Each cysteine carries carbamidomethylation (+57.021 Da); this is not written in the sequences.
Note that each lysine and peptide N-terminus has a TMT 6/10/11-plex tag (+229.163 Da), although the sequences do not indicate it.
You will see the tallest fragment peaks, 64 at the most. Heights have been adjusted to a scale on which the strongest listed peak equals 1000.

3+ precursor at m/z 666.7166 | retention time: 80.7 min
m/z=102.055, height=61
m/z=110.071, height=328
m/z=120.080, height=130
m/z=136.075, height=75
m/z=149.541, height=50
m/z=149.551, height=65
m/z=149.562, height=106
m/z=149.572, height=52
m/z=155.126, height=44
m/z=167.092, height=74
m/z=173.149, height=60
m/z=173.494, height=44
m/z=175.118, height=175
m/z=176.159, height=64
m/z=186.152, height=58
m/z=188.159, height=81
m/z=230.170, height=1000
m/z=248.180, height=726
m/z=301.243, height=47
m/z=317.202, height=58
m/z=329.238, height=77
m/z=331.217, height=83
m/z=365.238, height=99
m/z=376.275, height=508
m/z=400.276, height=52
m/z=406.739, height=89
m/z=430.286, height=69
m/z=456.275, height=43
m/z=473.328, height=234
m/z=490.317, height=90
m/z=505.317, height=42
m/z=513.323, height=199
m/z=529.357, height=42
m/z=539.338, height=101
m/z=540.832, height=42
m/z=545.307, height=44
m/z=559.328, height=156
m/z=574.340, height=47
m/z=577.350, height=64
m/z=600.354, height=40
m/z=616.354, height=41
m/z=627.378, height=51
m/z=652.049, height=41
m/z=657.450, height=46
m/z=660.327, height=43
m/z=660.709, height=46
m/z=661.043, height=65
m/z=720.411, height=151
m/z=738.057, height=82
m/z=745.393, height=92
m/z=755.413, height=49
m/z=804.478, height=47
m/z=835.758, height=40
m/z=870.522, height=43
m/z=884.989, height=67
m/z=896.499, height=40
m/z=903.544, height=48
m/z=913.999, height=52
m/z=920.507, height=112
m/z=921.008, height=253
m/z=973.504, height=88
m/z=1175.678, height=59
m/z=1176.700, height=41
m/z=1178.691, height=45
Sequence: TLDGELDEKYK, probability 99%
Calculated mass: 1997.1290 Da
Precursor error: -0.5 ppm
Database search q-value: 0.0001
Neutral mass: 1997.128 Da
Annotation:
230.170 tag ion
376.275 y1
513.323 y4^2
559.328 b3
720.411 y8^2
539.338 y2
745.393 b5
973.504 b7
331.217 b1
136.075 imm. Y
661.043 parent-17^3
102.055 imm. E
627.378 y6^2
660.709 parent-18^3
616.354 b4

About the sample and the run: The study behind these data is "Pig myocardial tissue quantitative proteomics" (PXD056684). Sample origin: Sus scrofa domesticus. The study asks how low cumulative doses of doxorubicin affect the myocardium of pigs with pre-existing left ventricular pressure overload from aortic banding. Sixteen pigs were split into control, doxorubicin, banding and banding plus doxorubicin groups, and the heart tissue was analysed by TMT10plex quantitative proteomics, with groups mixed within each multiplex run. Sample details: strain: Large White; material: myocardial tissue. Cleaved with trypsin. Instrument: Orbitrap Fusion (fragmentation by HCD).